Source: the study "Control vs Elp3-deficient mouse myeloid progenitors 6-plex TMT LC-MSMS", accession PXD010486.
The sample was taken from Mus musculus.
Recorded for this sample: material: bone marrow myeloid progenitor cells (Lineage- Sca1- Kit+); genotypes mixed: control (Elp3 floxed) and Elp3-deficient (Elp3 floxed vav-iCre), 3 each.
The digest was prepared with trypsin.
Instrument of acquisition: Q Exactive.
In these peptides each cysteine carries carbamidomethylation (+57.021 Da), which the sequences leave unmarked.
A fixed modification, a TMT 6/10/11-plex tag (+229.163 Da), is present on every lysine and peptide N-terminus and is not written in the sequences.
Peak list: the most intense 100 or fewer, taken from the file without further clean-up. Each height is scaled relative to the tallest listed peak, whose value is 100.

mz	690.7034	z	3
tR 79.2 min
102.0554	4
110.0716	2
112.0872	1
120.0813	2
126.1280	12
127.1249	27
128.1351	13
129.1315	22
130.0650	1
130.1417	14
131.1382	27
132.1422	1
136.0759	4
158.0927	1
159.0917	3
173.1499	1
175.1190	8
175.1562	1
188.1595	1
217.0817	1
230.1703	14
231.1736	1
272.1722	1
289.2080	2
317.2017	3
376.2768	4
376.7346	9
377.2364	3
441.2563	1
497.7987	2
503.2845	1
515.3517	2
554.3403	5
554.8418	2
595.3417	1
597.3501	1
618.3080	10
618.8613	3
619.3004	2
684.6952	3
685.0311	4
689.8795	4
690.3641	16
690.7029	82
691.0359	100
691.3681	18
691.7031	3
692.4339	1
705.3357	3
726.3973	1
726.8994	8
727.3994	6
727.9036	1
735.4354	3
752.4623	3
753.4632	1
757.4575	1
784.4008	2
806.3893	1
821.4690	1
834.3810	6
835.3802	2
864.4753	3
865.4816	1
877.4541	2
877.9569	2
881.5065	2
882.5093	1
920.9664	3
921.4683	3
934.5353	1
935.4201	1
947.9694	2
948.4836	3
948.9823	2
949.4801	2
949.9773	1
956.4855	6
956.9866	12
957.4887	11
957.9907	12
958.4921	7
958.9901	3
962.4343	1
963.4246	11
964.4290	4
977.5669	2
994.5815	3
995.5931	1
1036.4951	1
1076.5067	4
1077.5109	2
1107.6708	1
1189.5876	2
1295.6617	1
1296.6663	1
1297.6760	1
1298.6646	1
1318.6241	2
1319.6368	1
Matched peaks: 175.1190 (y1) | 752.4623 (y4) | 376.7346 (y4²⁺) | 881.5065 (y5) | 441.2563 (y5²⁺) | 994.5815 (y6) | 497.7987 (y6²⁺) | 1107.6708 (y7) | 554.3403 (y7²⁺) | 618.8613 (y8²⁺) | 726.8994 (y10²⁺) | 784.4008 (y11²⁺) | 877.4541 (y12²⁺) | 317.2017 (b1) | 503.2845 (b2) | 618.3080 (b3) | 705.3357 (b4) | 834.3810 (b5) | 963.4246 (b6) | 1076.5067 (b7) | 1189.5876 (b8) | 1318.6241 (b9) | 948.4836 (b12²⁺) | 158.0927 (y1-NH3) | 515.3517 (y2-NH3) | 735.4354 (y4-NH3) | 864.4753 (y5-NH3) | 977.5669 (y6-NH3) | 289.2080 (a1) | 806.3893 (a5) | 684.6952 (prec-H2O³⁺) | 690.7029 (prec³⁺) | 217.0817 (internal-SE) | 102.0554 (imm(E)) | 112.0872 (imm(R-NH3)) | 136.0759 (imm(Y)) | 159.0917 (imm(W)) | 230.1703 (tag ion) | 126.1280 (tag reporter) | 127.1249 (tag reporter) | 128.1351 (tag reporter) | 129.1315 (tag reporter) | 130.1417 (tag reporter) | 131.1382 (tag reporter) | 132.1422 (tag reporter M+1) | 231.1736 (tag ion M+1) | 377.2364 (y4²⁺ M+1) | 554.8418 (y7²⁺ M+1) | 685.0311 (prec-H2O³⁺ M+1) | 691.0359 (prec³⁺ M+1) | 691.3681 (prec³⁺ M+2) | 691.7031 (prec³⁺ M+3) | 727.3994 (y10²⁺ M+1) | 727.9036 (y10²⁺ M+2) | 753.4632 (y4 M+1) | 835.3802 (b5 M+1) | 865.4816 (y5-NH3 M+1) | 877.9569 (y12²⁺ M+1) | 882.5093 (y5 M+1) | 948.9823 (b12²⁺ M+1) | 949.4801 (b12²⁺ M+2) | 949.9773 (b12²⁺ M+3) | 964.4290 (b6 M+1) | 995.5931 (y6 M+1) | 1077.5109 (b7 M+1) | 1319.6368 (b9 M+1)
Sequence: SWDSEEILEGYKR
Confidence: near certain
Formula: C87[13C]8H146N20[15N]2O29
Mass error: +2.3 ppm
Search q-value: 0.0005
Protein: Asparagine--tRNA ligase, cytoplasmic (Nars1, Q8BP47)
Protein positions: 490-502
Residues whose order the peaks leave open: G10-K12